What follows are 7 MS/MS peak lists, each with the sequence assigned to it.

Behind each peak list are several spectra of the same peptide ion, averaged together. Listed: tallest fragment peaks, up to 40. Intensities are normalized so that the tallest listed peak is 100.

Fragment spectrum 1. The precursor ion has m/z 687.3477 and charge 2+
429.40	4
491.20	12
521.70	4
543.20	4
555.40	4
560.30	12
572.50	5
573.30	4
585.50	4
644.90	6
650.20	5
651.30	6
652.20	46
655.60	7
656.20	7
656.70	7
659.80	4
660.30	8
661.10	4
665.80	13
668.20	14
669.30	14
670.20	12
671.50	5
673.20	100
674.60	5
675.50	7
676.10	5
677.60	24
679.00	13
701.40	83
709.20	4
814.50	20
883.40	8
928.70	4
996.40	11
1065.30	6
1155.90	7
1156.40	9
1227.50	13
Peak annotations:
* 491.20 = y_4
* 521.70 = y_9^2+
* 543.20 = b_5-NH3
* 560.30 = b_5
* 656.20 = b_6-NH3
* 673.20 = b_6
* 701.40 = y_6
* 814.50 = y_7
* 883.40 = b_8
* 1156.40 = b_10
* 1227.50 = b_11
Best hit: Q[Gln->pyro-Glu]GYNNLPIC[Carbamidomethyl]IAK
Est. probability: 99%
Modified residues: cyclisation to pyroglutamate on Q1 and carbamidomethylation on C9 | From protein: C-1-tetrahydrofolate synthase, cytoplasmic (SPBC839.16, Q8WZJ7)

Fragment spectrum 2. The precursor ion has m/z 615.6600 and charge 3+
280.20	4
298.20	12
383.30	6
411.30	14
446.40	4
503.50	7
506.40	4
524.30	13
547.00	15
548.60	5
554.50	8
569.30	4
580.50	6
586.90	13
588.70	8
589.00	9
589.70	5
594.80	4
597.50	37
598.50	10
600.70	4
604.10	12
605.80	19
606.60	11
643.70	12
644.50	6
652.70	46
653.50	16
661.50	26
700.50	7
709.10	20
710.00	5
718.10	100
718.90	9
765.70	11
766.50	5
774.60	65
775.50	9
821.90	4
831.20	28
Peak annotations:
* 280.20 = b_3-H2O
* 298.20 = b_3
* 383.30 = a_4
* 411.30 = b_4
* 446.40 = y_9^2+
* 503.50 = y_10^2+
* 524.30 = b_5
* 547.00 = y_11^2+
* 554.50 = y_16^3+
* 569.30 = y_5
* 586.90 = y_17^3+
* 597.50 = y_12^2+
* 661.50 = y_13^2+
* 709.10 = y_14-H2O^2+
* 718.10 = y_14^2+
* 774.60 = y_15^2+
* 831.20 = y_16^2+
Best hit: SPIILQTSNGGAHFFAGK
Est. probability: 99%
Modified residues: none | From protein: Fructose-bisphosphate aldolase (fba1, P36580)

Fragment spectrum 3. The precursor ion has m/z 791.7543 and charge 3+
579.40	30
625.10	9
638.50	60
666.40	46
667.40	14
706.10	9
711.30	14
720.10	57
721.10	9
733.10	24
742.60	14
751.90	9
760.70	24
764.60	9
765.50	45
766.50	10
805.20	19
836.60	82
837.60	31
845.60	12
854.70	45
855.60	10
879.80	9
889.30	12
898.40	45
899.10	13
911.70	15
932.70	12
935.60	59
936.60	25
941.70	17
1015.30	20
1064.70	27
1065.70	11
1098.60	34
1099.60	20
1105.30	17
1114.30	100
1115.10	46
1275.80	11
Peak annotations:
* 579.40 = y_5
* 638.50 = y_12^2+
* 666.40 = y_6
* 667.40 = y_6 isotope
* 720.10 = b_13^2+
* 760.70 = y_14^2+ or b_14-H2O^2+
* 765.50 = y_7
* 766.50 = y_7 isotope
* 805.20 = b_15^2+
* 836.60 = y_8
* 837.60 = y_8 isotope
* 845.60 = b_16-H2O^2+
* 854.70 = b_16^2+
* 898.40 = b_17^2+
* 932.70 = b_18-H2O^2+
* 935.60 = y_9
* 936.60 = y_9 isotope
* 941.70 = b_18^2+
* 1015.30 = b_19^2+
* 1064.70 = b_20^2+ or y_20-H2O^2+
* 1098.60 = b_10
* 1099.60 = b_10 isotope
* 1105.30 = b_21-H2O^2+
* 1114.30 = b_21^2+
* 1275.80 = y_12
Best hit: RAPTITTLDEPGWVAVSSM[Oxidation]VVK
Est. probability: 99%
Modified residues: oxidation on M19 | From protein: ATP phosphoribosyltransferase (his1, P40373)

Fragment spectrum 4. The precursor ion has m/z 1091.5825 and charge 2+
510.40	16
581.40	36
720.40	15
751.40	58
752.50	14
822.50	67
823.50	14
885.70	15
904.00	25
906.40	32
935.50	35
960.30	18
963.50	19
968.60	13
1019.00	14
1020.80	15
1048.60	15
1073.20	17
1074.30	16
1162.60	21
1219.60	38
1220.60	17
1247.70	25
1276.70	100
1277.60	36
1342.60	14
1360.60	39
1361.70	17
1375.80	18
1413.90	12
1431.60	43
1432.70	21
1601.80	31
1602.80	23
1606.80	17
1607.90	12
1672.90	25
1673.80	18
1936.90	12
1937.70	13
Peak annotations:
* 510.40 = y_4
* 581.40 = y_5
* 751.40 = y_7
* 752.50 = y_7 isotope
* 822.50 = y_8
* 823.50 = y_8 isotope
* 885.70 = y_18^2+
* 906.40 = b_8
* 935.50 = y_9
* 963.50 = b_9
* 968.60 = y_20-H2O^2+
* 1048.60 = y_10
* 1162.60 = y_12
* 1219.60 = y_13
* 1220.60 = y_13 isotope
* 1247.70 = b_13
* 1276.70 = y_14
* 1277.60 = y_14 isotope
* 1342.60 = b_14-H2O
* 1360.60 = b_14
* 1361.70 = b_14 isotope
* 1375.80 = y_15
* 1431.60 = b_15
* 1432.70 = b_15 isotope
* 1601.80 = b_17
* 1602.80 = b_17 isotope
* 1606.80 = y_17
* 1607.90 = y_17 isotope
* 1672.90 = b_18
* 1673.80 = b_18 isotope
* 1936.90 = b_20
Best hit: LDAIYC[Carbamidomethyl]AVGGGGLIAGIATYVK
Est. probability: 99%
Modified residues: carbamidomethylation on C6 | From protein: Threonine dehydratase, mitochondrial (SPBC1677.03c, O94634)

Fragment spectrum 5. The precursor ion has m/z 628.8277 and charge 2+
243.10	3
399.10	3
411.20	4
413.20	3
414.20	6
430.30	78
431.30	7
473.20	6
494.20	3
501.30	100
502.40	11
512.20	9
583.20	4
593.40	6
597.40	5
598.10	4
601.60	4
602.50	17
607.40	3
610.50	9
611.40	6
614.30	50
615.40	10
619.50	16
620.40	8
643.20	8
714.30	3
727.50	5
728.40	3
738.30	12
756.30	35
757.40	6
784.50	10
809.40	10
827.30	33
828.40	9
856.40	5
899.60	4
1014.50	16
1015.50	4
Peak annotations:
* 243.10 = b_2
* 413.20 = y_4-NH3
* 430.30 = y_4
* 431.30 = y_4 isotope
* 473.20 = b_4
* 501.30 = y_5
* 502.40 = y_5 isotope
* 512.20 = b_5-H2O
* 597.40 = y_6-NH3
* 614.30 = y_6
* 615.40 = y_6 isotope
* 643.20 = b_6
* 727.50 = y_7
* 738.30 = b_7-H2O
* 756.30 = b_7
* 757.40 = b_7 isotope
* 784.50 = y_8
* 809.40 = b_8-H2O
* 827.30 = b_8
* 828.40 = b_8 isotope
* 899.60 = y_9
* 1014.50 = y_10
* 1015.50 = y_10 isotope
Best hit: LEDDGLIAPGTR
Est. probability: 99%
Modified residues: none | From protein: DNA-directed RNA polymerase II subunit RPB2 (rpb2, Q02061)

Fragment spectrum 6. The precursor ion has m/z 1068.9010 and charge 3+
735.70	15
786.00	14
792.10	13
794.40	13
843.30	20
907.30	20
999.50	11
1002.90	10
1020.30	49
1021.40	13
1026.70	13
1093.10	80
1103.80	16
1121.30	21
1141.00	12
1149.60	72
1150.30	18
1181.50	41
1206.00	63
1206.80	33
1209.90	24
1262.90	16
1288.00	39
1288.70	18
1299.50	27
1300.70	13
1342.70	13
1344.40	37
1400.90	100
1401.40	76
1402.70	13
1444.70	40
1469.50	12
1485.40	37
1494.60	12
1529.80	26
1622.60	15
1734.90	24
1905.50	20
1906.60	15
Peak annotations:
* 735.70 = y_16^2+
* 792.10 = y_17^2+
* 843.30 = y_9
* 907.30 = b_8
* 999.50 = y_11
* 1020.30 = b_9
* 1021.40 = b_9 isotope
* 1093.10 = y_23^2+
* 1103.80 = b_21^2+
* 1121.30 = b_10
* 1141.00 = y_24-NH3^2+ or y_24-H2O^2+
* 1149.60 = y_24^2+
* 1181.50 = b_23^2+
* 1206.00 = y_25^2+
* 1209.90 = b_24^2+
* 1262.90 = y_26^2+
* 1288.00 = b_26^2+
* 1299.50 = y_14
* 1300.70 = y_14 isotope
* 1344.40 = b_27^2+ or y_27^2+
* 1400.90 = b_28^2+
* 1444.70 = b_29^2+
* 1469.50 = y_16
* 1485.40 = b_30-H2O^2+
* 1494.60 = b_30^2+
* 1529.80 = b_31^2+
* 1622.60 = b_15
Best hit: SDSVEYIIITDSEGILGIGDQGVGGVLISVAK
Est. probability: 90%
Modified residues: none | From protein: NAD-dependent malic enzyme (mae2, P40375)

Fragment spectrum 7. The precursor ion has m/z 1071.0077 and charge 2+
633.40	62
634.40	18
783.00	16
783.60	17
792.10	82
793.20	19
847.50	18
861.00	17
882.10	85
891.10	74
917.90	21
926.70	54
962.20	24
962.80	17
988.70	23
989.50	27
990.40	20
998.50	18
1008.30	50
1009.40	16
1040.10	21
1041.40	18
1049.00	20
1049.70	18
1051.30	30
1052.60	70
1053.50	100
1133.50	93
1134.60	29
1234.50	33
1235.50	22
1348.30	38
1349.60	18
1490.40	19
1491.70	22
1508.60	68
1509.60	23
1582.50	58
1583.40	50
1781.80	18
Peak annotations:
* 633.40 = y_6
* 634.40 = y_6 isotope
* 783.00 = y_16-H2O^2+
* 792.10 = y_16^2+
* 891.10 = y_18^2+
* 926.70 = y_19^2+
* 962.20 = y_20^2+ or b_20^2+
* 1008.30 = b_10
* 1009.40 = b_10 isotope
* 1133.50 = y_12
* 1134.60 = y_12 isotope
* 1234.50 = y_13
* 1235.50 = y_13 isotope
* 1348.30 = y_14
* 1490.40 = b_16-H2O
* 1491.70 = b_16-NH3
* 1508.60 = b_16
* 1509.60 = b_16 isotope
* 1582.50 = y_16
* 1583.40 = y_16 isotope
Best hit: MSAAPTPHNTPSGTSAPNFGAK
Est. probability: 90%
Modified residues: none | From protein: Putative nucleosome assembly protein C364.06 (SPCC364.06, O59797)

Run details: Sample origin: Schizosaccharomyces pombe. The fragments were produced by CID. Fragments were measured at unit resolution, so match them within 0.5 m/z.